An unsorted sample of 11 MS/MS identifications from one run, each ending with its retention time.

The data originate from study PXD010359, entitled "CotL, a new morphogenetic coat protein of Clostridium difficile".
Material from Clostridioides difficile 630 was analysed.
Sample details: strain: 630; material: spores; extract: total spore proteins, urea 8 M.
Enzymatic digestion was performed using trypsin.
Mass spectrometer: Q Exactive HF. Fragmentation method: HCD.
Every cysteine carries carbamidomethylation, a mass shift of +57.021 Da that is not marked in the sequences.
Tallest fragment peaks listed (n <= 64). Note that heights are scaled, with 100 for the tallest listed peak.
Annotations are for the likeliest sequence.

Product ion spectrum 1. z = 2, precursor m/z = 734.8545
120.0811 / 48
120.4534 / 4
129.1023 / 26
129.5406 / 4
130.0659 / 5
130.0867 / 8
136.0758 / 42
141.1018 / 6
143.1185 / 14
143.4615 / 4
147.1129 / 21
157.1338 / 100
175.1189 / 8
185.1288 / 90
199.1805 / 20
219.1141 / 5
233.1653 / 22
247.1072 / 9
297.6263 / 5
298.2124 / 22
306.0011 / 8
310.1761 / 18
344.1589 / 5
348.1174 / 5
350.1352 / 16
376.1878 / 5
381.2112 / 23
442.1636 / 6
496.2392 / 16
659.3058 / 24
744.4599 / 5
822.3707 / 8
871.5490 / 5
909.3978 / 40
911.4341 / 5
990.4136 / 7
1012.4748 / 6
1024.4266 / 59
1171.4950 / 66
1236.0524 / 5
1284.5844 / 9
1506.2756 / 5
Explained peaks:
y1 +K: 147.11
y2 +Y: 310.18
y3 +A: 381.21
y4 +D: 496.24
y5 +Y: 659.31
y6 +Y: 822.37
y7 +S: 909.40
y8 +D: 1024.43
y9 +F: 1171.50
y10 +I: 1284.58
b2 +AL: 185.13
b3 +I: 298.21
y1-H2O: 129.10
y1-NH3: 130.09
a2: 157.13
internal-FDS: 350.14
internal-IFD: 376.19
internal-YYD: 442.16
Imm-F: 120.08
Imm-Y: 136.08
Assignment: ALIFDSYYDAYK
Probability correct: 99%
Could also be: nothing close
Recorded at 77.1 min

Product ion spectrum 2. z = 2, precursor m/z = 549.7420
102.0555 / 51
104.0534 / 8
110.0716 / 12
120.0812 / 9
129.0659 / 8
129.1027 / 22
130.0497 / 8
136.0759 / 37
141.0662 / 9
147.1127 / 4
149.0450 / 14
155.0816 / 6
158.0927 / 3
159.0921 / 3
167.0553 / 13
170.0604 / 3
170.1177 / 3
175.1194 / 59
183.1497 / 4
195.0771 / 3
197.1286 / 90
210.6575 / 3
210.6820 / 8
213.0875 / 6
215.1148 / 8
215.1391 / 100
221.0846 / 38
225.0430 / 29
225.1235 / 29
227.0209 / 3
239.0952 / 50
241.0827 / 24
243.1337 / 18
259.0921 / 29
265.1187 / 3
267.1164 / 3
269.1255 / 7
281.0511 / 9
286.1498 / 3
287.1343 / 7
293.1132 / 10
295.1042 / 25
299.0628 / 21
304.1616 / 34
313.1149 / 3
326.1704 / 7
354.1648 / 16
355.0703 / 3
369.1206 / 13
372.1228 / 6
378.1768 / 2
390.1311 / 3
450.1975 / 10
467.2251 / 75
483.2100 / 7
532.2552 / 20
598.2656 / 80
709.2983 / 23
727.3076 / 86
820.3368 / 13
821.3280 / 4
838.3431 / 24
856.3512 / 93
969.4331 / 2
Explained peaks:
y1 +R: 175.12
y2 +E: 304.16
y3 +Y: 467.23
y4 +M: 598.27
y5 +E: 727.31
y6 +E: 856.35
y7 +L: 969.43
b2 +EL: 243.13
y1-NH3: 158.09
y2-H2O: 286.15
y2-NH3: 287.13
y3-NH3: 450.20
y5-H2O: 709.30
y6-H2O: 838.34
b2-H2O: 225.12
b3-H2O: 354.16
b4-H2O: 483.21
a1: 102.06
a2: 215.14
internal-EE-H2O: 241.08
internal-EE: 259.09
internal-YE-CO: 265.12
internal-YE: 293.11
internal-EEM-H2O: 372.12
internal-EEM: 390.13
Imm-M: 104.05
Imm-Y: 136.08
Assignment: ELEEMYER
Probability correct: 99%
Could also be: nothing close
Recorded at 35.6 min

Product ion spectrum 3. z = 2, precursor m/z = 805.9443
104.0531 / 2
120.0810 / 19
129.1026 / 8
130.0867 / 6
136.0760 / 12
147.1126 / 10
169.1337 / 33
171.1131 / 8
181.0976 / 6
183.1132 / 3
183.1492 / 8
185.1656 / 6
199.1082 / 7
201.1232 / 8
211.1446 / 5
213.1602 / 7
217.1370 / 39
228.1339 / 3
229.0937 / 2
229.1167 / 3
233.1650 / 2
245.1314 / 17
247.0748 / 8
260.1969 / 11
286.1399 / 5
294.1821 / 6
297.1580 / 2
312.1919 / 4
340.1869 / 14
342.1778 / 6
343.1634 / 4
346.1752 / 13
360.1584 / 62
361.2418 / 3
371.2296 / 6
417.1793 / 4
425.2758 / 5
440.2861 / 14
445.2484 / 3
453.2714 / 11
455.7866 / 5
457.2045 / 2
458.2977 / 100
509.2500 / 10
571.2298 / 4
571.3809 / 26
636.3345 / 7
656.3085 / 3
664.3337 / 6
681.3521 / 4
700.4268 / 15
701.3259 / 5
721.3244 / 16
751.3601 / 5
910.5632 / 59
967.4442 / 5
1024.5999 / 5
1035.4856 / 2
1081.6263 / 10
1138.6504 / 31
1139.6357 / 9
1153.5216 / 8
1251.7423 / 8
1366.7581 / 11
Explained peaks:
y1 +K: 147.11
y2 +I: 260.20
y3 +T: 361.24
y4 +P: 458.30
y5 +I: 571.38
y6 +E: 700.43
y8 +PI: 910.56
y8++: 455.79
y9 +N: 1024.60
y10 +G: 1081.63
y11 +G: 1138.65
y12 +L: 1251.74
y13 +D: 1366.76
b2 +IM: 245.13
b3 +D: 360.16
b7: 701.33
y1-H2O: 129.10
y1-NH3: 130.09
y4-H2O: 440.29
a2: 217.14
internal-LG: 171.11
internal-PT-H2O: 181.10
internal-PI-CO: 183.15
internal-PT: 199.11
internal-DL-CO: 201.12
internal-PI: 211.14
internal-LGG: 228.13
internal-GGN: 229.09
internal-DL: 229.12
internal-MD: 247.07
internal-DLG: 286.14
internal-IPT-H2O: 294.18
internal-IPT: 312.19
internal-PIE: 340.19
internal-LGGN: 342.18
internal-DLGG: 343.16
internal-MDLG: 417.18
internal-IPTI: 425.28
internal-PIEI: 453.27
Imm-M: 104.05
Assignment: IMDLGGNPIEIPTIK
Probability correct: 99%
Could also be: nothing close
Recorded at 89.0 min

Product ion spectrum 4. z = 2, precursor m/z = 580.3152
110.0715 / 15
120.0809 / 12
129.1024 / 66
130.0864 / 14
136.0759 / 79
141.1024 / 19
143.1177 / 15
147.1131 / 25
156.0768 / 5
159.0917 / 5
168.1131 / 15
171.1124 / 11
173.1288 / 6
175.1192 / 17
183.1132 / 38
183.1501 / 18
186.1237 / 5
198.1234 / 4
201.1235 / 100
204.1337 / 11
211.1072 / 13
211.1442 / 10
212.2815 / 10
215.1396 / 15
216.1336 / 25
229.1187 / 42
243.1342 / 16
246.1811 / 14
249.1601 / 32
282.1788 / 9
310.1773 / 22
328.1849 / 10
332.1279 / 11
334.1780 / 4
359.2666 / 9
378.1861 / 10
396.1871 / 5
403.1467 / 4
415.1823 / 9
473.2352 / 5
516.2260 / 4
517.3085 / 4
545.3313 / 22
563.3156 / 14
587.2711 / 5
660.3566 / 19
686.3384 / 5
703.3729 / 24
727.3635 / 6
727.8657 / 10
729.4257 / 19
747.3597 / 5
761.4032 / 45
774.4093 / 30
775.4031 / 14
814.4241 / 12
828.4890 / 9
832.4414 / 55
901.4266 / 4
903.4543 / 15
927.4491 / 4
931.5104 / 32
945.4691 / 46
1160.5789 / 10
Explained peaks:
y1 +K: 147.11
y2 +V: 246.18
y3 +I: 359.27
y5 +GE: 545.33
y6 +D: 660.36
y7 +T: 761.40
y8 +A: 832.44
y9 +V: 931.51
b2 +EV: 229.12
b3 +V: 328.18
y1-H2O: 129.10
y1-NH3: 130.09
y8-H2O: 814.42
b2-H2O: 211.11
b3-H2O: 310.18
a2: 201.12
internal-TDGE: 403.15
internal-DGEI: 415.18
Assignment: EVVATDGEIVK
Probability correct: 99%
Could also be: nothing close
Recorded at 39.1 min

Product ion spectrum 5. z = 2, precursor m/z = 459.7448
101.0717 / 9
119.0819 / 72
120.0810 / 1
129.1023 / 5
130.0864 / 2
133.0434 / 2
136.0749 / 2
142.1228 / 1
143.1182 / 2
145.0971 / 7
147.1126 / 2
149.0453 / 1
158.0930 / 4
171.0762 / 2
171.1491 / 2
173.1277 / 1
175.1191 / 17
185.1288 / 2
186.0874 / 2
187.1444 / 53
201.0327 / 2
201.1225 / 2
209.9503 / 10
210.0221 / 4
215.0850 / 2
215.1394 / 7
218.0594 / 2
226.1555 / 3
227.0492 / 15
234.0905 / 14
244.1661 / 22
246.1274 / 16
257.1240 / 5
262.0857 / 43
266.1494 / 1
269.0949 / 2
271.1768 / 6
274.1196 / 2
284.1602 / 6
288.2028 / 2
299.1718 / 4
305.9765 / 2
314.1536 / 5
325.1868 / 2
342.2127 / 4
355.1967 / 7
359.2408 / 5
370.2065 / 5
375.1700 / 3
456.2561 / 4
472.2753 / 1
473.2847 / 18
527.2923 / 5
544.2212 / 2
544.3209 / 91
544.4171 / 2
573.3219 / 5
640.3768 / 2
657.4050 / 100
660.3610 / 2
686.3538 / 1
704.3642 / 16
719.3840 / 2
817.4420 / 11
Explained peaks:
y1 +R: 175.12
y2 +L: 288.20
y3 +A: 359.24
y4 +N: 473.28
y5 +A: 544.32
y6 +I: 657.41
y7 +C: 817.44
b2 +TC: 262.09
b3 +I: 375.17
y1-NH3: 158.09
y2-NH3: 271.18
y3-NH3: 342.21
y4-NH3: 456.26
y5-NH3: 527.29
y6-NH3: 640.38
a2: 234.09
internal-IA: 185.13
internal-AN: 186.09
internal-ANA: 257.12
internal-IAN: 299.17
internal-IANA: 370.21
Imm-C(cam): 133.04
Assignment: TCIANALR
Probability correct: 99%
Could also be: nothing close
Recorded at 35.8 min

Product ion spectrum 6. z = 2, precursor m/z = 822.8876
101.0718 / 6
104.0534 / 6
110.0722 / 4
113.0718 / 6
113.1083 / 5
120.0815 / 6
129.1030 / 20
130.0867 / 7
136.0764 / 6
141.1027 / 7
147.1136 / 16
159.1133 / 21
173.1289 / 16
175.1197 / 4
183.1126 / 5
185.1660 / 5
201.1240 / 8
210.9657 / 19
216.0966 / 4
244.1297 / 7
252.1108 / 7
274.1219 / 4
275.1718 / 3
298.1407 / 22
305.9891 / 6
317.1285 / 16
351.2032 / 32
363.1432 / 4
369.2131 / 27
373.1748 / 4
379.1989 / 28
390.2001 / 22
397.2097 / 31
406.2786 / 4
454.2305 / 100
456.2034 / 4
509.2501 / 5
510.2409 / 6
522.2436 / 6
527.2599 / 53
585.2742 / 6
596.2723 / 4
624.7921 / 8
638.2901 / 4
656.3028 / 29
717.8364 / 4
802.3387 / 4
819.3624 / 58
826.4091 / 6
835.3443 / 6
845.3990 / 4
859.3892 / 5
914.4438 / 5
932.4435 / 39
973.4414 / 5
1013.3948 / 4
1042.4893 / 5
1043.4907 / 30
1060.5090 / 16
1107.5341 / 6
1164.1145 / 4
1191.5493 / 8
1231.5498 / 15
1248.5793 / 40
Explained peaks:
y1 +K: 147.11
y3 +NE: 390.20
y4 +H: 527.26
y5 +E: 656.30
y6 +Y: 819.36
y7 +L: 932.44
y8 +Q: 1060.51
y9 +M: 1191.55
y9++: 596.27
y10 +G: 1248.58
y10++: 624.79
y12++ +SV: 717.84
b3 +[Gln->pyro-Glu]-QVS: 298.14
b4 +V: 397.21
b5 +G: 454.23
b6 +M: 585.27
b8 +QL: 826.41
y1-H2O: 129.10
y1-NH3: 130.09
y3-NH3: 373.17
y4-H2O: 509.25
y5-H2O: 638.29
y6-NH3: 802.34
y7-H2O: 914.44
y8-H2O: 1042.49
y8-NH3: 1043.49
y8-NH3++: 522.24
y10-NH3: 1231.55
b4-H2O: 379.20
a2: 183.11
a4: 369.21
internal-SVG: 244.13
internal-HN: 252.11
internal-GMQ: 317.13
Imm-Q: 101.07
Imm-M: 104.05
Imm-H: 110.07
Imm-Y: 136.08
Assignment: [Gln->pyro-Glu]-QVSVGMQLYEHNEK
Probability correct: 99%
Could also be: nothing close
Recorded at 62.1 min

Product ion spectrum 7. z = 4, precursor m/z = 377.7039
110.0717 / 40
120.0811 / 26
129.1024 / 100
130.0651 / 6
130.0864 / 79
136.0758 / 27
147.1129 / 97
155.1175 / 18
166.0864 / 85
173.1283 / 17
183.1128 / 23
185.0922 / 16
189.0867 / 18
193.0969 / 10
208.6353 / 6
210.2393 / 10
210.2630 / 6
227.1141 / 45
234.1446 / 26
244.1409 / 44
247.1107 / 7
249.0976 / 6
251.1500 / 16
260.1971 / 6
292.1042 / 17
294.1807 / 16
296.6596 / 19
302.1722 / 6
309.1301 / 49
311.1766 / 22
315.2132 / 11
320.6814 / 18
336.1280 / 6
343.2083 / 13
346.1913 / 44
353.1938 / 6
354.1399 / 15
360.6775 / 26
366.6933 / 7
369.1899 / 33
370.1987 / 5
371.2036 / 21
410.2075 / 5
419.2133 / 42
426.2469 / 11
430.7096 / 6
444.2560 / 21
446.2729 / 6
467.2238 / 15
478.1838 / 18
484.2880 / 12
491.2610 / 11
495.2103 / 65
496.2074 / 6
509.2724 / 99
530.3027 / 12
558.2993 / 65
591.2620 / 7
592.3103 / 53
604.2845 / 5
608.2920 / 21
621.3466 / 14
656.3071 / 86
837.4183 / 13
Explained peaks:
y1 +K: 147.11
y2 +S: 234.14
y3 +H: 371.20
y4 +L: 484.29
y5 +H: 621.35
y5++: 311.18
y7 +SE: 837.42
y7++: 419.21
b2 +SR: 244.14
b3 +V: 343.21
b4 +T: 444.26
b5 +N: 558.30
y1-H2O: 129.10
y1-NH3: 130.09
y3-H2O: 353.19
y5-H2O++: 302.17
y6-H2O++: 366.69
y7-H2O++: 410.21
b2-NH3: 227.11
b4-H2O: 426.25
a3: 315.21
a5: 530.30
internal-SEH-H2O: 336.13
internal-SEH: 354.14
internal-ISEH: 467.22
Imm-H: 110.07
Assignment: SRVTNISEHLHSK
Probability correct: 99%
Could also be: nothing close
Recorded at 18.1 min

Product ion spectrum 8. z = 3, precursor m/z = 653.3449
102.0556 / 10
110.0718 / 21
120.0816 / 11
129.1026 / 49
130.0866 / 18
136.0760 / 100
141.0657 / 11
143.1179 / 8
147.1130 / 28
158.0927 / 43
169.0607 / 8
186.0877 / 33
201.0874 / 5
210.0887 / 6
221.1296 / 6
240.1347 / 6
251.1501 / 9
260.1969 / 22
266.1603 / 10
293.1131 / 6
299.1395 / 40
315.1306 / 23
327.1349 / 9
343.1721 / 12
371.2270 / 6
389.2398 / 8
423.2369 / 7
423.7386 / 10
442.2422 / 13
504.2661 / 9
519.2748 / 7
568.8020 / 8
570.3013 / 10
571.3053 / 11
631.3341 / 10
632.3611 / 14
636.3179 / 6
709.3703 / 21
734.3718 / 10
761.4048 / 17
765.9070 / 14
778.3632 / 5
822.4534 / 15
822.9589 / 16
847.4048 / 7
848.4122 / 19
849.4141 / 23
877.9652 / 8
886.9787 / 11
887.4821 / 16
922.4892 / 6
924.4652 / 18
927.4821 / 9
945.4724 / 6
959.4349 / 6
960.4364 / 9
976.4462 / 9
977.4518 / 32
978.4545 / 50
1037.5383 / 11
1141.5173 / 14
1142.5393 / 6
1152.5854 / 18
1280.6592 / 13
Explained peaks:
y1 +K: 147.11
y2 +L: 260.20
y3 +E: 389.24
y4 +D: 504.27
y5 +K: 632.36
y6 +E: 761.40
y7 +Y: 924.47
y8 +I: 1037.54
y8++: 519.27
y9 +D: 1152.59
y10 +K: 1280.66
y11++ +H: 709.37
y12++ +L: 765.91
y13++ +I: 822.45
y14++ +E: 886.98
y15++ +A: 922.49
b2 +NA: 186.09
b3 +E: 315.13
y1-H2O: 129.10
y1-NH3: 130.09
y3-H2O: 371.23
y14-H2O++: 877.97
b2-NH3: 169.06
a2: 158.09
internal-AE: 201.09
internal-LH: 251.15
internal-HK: 266.16
internal-YE: 293.11
Imm-E: 102.06
Imm-H: 110.07
Imm-Y: 136.08
y13++ M+1: 822.96
y14++ M+1: 887.48
Assignment: NAEILHKDIYEKDELK
Probability correct: 99%
Could also be: nothing close
Recorded at 35.5 min

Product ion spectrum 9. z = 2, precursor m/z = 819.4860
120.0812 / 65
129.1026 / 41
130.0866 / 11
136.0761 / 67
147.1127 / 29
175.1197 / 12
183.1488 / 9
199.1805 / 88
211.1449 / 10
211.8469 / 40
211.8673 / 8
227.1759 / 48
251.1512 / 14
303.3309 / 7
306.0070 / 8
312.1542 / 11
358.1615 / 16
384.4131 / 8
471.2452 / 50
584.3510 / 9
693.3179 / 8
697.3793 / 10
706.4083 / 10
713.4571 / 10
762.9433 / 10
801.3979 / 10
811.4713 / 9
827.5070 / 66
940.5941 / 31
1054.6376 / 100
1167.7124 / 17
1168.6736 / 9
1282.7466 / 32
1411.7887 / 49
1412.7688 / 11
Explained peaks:
y1 +K: 147.11
y7: 827.51
y8 +I: 940.59
y9 +N: 1054.64
y10 +I: 1167.71
y11 +D: 1282.75
y12 +E: 1411.79
y13++ +L: 762.94
b2 +IL: 227.18
b4 +ED: 471.25
y1-H2O: 129.10
y1-NH3: 130.09
a2: 199.18
internal-PL-CO: 183.15
internal-PL: 211.14
internal-LED: 358.16
Assignment: ILEDININSRPLLK
Probability correct: 99%
Could also be: nothing close
Recorded at 67.9 min

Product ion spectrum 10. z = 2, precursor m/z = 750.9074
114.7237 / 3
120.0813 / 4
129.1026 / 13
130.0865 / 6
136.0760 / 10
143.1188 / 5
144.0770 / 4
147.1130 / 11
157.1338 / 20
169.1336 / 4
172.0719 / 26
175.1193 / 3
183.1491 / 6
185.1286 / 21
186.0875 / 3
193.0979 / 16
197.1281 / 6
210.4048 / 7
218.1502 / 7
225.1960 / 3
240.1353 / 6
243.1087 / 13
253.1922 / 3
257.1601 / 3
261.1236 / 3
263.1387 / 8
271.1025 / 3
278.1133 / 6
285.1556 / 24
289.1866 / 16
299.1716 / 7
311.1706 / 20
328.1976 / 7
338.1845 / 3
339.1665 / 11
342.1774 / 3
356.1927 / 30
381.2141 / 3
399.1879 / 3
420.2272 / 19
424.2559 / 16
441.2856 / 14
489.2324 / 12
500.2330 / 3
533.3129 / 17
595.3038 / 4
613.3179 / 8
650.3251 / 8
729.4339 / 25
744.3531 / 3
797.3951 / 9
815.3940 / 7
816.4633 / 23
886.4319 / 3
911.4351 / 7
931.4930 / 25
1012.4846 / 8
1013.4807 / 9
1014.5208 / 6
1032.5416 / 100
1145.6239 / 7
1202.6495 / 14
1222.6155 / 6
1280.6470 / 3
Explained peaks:
y1 +K: 147.11
y2 +A: 218.15
y3 +A: 289.19
y4 +M: 420.23
y5 +L: 533.31
y7 +PV: 729.43
y8 +S: 816.46
y9 +D: 931.49
y10 +T: 1032.54
y11 +I: 1145.62
y12 +G: 1202.65
b2 +LA: 185.13
b3 +N: 299.17
b4 +G: 356.19
y1-H2O: 129.10
y1-NH3: 130.09
y10-H2O: 1014.52
b4-H2O: 338.18
b4-NH3: 339.17
a2: 157.13
a4: 328.20
internal-NG-CO: 144.08
internal-PV-CO: 169.13
internal-NG: 172.07
internal-AN: 186.09
internal-PV: 197.13
internal-ANG: 243.11
internal-NGI: 285.16
internal-DSPV: 399.19
Assignment: LANGITDSPVLMAAK
Probability correct: 99%
Could also be: nothing close
Recorded at 67.8 min

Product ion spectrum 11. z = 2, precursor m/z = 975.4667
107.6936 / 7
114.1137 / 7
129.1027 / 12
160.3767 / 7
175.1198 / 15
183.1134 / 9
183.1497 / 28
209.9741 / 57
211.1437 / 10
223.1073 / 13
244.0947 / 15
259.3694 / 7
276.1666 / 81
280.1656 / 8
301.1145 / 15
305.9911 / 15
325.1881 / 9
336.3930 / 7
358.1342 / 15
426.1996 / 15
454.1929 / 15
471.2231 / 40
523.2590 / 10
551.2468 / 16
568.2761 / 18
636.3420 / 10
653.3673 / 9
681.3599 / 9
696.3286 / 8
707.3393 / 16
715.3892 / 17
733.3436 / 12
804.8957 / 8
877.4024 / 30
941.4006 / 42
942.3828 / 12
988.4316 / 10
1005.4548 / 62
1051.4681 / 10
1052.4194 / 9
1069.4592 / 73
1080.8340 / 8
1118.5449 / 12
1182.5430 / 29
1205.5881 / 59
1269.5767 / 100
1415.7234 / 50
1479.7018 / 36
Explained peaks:
y1 +R: 175.12
y2 +T: 276.17
y6: 707.34
y8 +SM[Oxidation]: 941.40
y9 +Q: 1069.46
y10 +I: 1182.54
y11 +S: 1269.58
y13 +PI: 1479.70
b5: 471.22
b6 +P: 568.28
b7 +I: 681.36
y8-CH4SO: 877.40
y9-CH4SO: 1005.45
y9-H2O: 1051.47
y9-NH3: 1052.42
y10-CH4SO: 1118.54
y13-CH4SO: 1415.72
b5-NH3: 454.19
b6-NH3: 551.25
a7: 653.37
internal-PI-CO: 183.15
internal-PI: 211.14
internal-EN: 244.09
internal-GEN: 301.11
internal-NPI: 325.19
internal-GGEN: 358.13
Assignment: IGGENPISIQSM[Oxidation]TNTDTR
Probability correct: 99%
Could also be: nothing close
Recorded at 47.7 min